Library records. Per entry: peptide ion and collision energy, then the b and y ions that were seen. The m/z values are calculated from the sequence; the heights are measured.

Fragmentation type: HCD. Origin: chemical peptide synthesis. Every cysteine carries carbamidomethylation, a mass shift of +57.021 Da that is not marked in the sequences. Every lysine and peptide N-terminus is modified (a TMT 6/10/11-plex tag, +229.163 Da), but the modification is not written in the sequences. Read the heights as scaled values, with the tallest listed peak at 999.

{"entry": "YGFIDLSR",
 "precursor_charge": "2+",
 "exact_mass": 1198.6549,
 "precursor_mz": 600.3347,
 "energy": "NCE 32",
 "ions": [[825.434,999,"b5"],[375.235,929,"y3"],[175.119,400,"y1"],[597.323,220,"b3"],[807.436,190,"y7"],[393.234,130,"b1"],[710.407,130,"b4"],[938.518,120,"b6"],[1025.551,110,"b7"],[450.255,70,"b2"],[262.151,40,"y2"],[490.262,30,"y4"],[603.346,30,"y5"],[750.414,30,"y6"]]}

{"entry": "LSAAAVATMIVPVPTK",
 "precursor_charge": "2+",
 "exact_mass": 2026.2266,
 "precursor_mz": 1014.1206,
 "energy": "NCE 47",
 "ions": [[643.398,999,"b5"],[572.361,879,"b4"],[574.376,819,"y3"],[501.323,569,"b3"],[430.286,450,"b2"],[742.466,420,"b6"],[343.254,400,"b1"],[376.276,400,"y1"],[813.503,280,"b7"],[914.551,180,"b8"],[477.323,140,"y2"],[770.497,70,"y5"],[673.445,40,"y4"],[1045.591,20,"b9"],[869.566,10,"y6"],[1158.675,10,"b10"]]}

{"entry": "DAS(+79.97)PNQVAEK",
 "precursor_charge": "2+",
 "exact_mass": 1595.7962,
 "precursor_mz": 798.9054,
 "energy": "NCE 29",
 "ions": [[1014.578,999,"y7"],[345.197,310,"b1"],[376.276,290,"y1"],[576.355,260,"y3"],[505.318,170,"y2"],[416.234,130,"b2"],[675.424,130,"y4"],[583.233,100,"b3"],[803.482,80,"y5"],[922.387,70,"b6"]]}

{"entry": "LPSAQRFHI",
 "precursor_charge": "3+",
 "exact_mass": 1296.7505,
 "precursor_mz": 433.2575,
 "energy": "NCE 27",
 "ions": [[583.835,999,"b8^2+"],[515.306,400,"b7^2+"],[441.772,260,"b6^2+"],[343.254,150,"b1"],[132.102,120,"y1"],[527.339,90,"b3"],[478.259,60,"y8^2+"],[269.161,50,"y2"],[700.389,50,"y5"],[572.330,40,"y4"],[598.376,40,"b4"],[416.229,30,"y3"],[350.698,20,"y5^2+"],[386.217,20,"y6^2+"],[771.426,20,"y6"],[726.435,10,"b5"],[858.458,10,"y7"]]}

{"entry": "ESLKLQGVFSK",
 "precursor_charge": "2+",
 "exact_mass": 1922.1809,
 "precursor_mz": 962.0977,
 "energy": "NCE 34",
 "ions": [[782.995,999,"y10^2+"],[376.276,749,"y1"],[463.308,749,"y2"],[610.376,749,"y3"],[766.466,749,"y5"],[916.587,749,"b4"],[359.213,500,"b1"],[894.525,500,"y6"],[1007.609,500,"y7"],[1029.671,500,"b5"],[657.413,250,"b8^2+"],[1157.729,250,"b6"],[1313.819,250,"b8"]]}

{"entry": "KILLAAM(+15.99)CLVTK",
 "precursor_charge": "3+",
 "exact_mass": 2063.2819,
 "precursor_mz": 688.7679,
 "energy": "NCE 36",
 "ions": [[576.392,999,"y3"],[477.323,839,"y2"],[534.881,699,"b6^2+"],[499.362,649,"b5^2+"],[463.844,480,"b4^2+"],[407.302,410,"b3^2+"],[689.476,370,"y4"],[688.414,320,"b8^2+"],[849.507,320,"y5"],[608.399,280,"b7^2+"],[376.276,270,"y1"],[997.717,150,"b5"],[1068.755,140,"b6"],[926.680,130,"b4"],[350.760,120,"b2^2+"],[744.956,110,"b9^2+"],[813.596,110,"b3"],[587.428,70,"b1"],[700.512,60,"b2"],[294.218,50,"b1^2+"],[794.490,40,"b10^2+"],[996.542,40,"y6"],[1067.579,40,"y7"],[1138.616,30,"y8"],[1215.790,30,"b7"],[425.257,10,"y5^2+"],[845.014,10,"b11^2+"],[1251.700,10,"y9"]]}

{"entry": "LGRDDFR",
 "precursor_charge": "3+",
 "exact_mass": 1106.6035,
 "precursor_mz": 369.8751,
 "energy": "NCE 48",
 "ions": [[175.119,999,"y1"],[322.187,959,"y2"],[343.254,330,"b1"],[400.276,220,"b2"],[437.214,150,"y3"],[336.206,120,"b4^2+"],[552.241,100,"y4"],[278.692,70,"b3^2+"],[383.186,30,"y6^2+"],[393.719,30,"b5^2+"]]}

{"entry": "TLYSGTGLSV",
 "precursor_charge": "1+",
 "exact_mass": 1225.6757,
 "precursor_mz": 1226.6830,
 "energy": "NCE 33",
 "ions": [[444.302,999,"b2"],[607.365,929,"b3"],[331.218,629,"b1"],[909.488,619,"b7"],[694.397,559,"b4"],[1022.572,460,"b8"],[852.466,370,"b6"],[751.419,340,"b5"],[1109.604,220,"b9"],[205.118,30,"y2"],[620.325,20,"y7"],[783.388,20,"y8"],[476.271,10,"y5"],[533.293,10,"y6"],[896.472,10,"y9"]]}

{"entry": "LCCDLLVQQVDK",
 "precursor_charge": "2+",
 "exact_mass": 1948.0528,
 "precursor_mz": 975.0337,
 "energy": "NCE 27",
 "ions": [[376.276,999,"y1"],[778.343,416,"b4"],[1004.511,361,"b6"],[1103.579,333,"b7"],[1573.792,333,"b11"],[846.488,305,"y5"],[1171.725,278,"y8"],[891.427,194,"b5"],[945.557,194,"y6"],[343.254,166,"b1"],[491.303,166,"y2"],[718.430,166,"y4"],[1058.641,166,"y7"],[1606.813,139,"y11"],[1231.638,111,"b8"],[503.285,83,"b2"],[590.371,83,"y3"]]}

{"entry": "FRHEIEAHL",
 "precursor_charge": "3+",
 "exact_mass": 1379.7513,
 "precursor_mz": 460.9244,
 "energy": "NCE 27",
 "ions": [[556.806,999,"b7^2+"],[521.288,406,"b6^2+"],[625.336,281,"b8^2+"],[132.102,94,"y1"],[269.161,62,"y2"],[340.198,62,"y3"],[267.173,31,"b2^2+"],[400.224,31,"b4^2+"]]}

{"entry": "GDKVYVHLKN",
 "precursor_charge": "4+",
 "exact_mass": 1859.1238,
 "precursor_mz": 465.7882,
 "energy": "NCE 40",
 "ions": [[511.308,999,"b5^2+"],[429.776,480,"b4^2+"],[560.842,470,"b6^2+"],[490.319,290,"y2"],[603.403,220,"y3"],[380.242,210,"b3^2+"],[402.219,60,"b2"],[740.462,60,"y4"],[370.734,50,"y4^2+"],[629.371,50,"b7^2+"],[1120.677,40,"b6"],[419.917,30,"b7^3+"],[133.061,20,"y1"]]}

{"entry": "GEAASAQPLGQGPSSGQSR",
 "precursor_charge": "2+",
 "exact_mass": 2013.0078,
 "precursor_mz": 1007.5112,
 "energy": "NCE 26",
 "ions": [[844.436,999,"b7"],[1170.586,999,"y12"],[716.378,371,"b6"],[558.308,342,"b4"],[960.449,342,"y10"],[416.234,328,"b2"],[775.369,314,"y8"],[645.341,285,"b5"],[1456.714,271,"y15"],[487.271,257,"b3"],[175.119,243,"y1"],[1298.645,214,"y13"],[1369.682,185,"y14"],[1054.573,171,"b9"],[1527.751,171,"y16"],[1598.788,171,"y17"],[718.348,157,"y7"],[1239.653,157,"b11"],[287.192,100,"b1"],[764.379,71,"y16^2+"],[941.489,71,"b8"],[1111.594,71,"b10"],[1296.675,71,"b12"],[1073.533,57,"y11"],[447.231,43,"y4"],[534.263,43,"y5"]]}

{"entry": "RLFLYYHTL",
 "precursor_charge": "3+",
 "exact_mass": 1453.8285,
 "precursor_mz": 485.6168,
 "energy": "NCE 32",
 "ions": [[543.321,999,"b6^2+"],[461.789,430,"b5^2+"],[233.150,210,"y2"],[611.850,160,"b7^2+"],[922.571,90,"b5"],[1085.635,90,"b6"],[132.102,60,"y1"],[380.258,50,"b4^2+"],[193.639,30,"b1^2+"],[323.716,20,"b3^2+"],[370.208,20,"y3"],[759.508,20,"b4"]]}

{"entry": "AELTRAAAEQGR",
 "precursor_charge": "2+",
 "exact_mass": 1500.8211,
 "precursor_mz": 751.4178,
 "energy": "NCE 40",
 "ions": [[175.119,999,"y1"],[360.199,989,"y3"],[430.250,769,"b2"],[536.797,509,"y10^2+"],[301.207,430,"b1"],[702.353,420,"y7"],[664.362,350,"b11^2+"],[543.334,300,"b3"],[1327.717,260,"b11"],[635.851,210,"b10^2+"],[232.140,200,"y2"],[571.822,200,"b9^2+"],[631.316,190,"y6"],[1142.637,170,"b9"],[800.483,140,"b5"],[560.279,120,"y5"],[644.382,120,"b4"],[507.301,90,"b8^2+"]]}